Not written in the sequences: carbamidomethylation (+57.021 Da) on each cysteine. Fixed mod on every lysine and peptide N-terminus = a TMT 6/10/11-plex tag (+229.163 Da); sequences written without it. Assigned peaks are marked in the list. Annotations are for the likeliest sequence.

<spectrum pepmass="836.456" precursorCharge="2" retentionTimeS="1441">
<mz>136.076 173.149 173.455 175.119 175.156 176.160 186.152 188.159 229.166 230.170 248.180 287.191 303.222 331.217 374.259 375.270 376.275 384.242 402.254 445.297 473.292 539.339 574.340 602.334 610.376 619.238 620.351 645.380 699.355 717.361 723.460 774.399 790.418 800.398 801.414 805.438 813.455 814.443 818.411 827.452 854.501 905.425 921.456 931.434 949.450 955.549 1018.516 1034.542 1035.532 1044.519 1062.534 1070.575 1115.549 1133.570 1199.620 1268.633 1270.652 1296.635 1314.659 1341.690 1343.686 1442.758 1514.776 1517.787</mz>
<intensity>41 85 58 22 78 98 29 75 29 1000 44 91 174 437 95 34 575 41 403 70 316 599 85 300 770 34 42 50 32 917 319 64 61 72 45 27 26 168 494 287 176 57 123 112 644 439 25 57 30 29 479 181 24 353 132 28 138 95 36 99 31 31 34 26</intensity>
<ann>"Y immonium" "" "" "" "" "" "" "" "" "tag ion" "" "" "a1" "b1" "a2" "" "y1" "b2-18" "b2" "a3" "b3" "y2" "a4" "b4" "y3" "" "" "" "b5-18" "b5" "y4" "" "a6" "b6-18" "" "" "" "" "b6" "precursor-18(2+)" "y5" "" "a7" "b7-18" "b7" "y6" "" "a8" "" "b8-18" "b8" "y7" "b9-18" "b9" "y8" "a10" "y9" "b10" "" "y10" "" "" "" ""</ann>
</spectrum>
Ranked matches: {"TAAEDTMLAYK": 0.50, "TAAEDTMIAYK": 0.50}
Mass alone cannot separate the I and L versions.
Neutral mass: 1670.897 Da

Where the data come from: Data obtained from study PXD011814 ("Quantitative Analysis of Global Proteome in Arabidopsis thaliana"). The sample was taken from Arabidopsis thaliana. Sample conditions: material: seedling. Protein cleavage by trypsin. Recorded with HCD fragmentation (instrument: Q Exactive).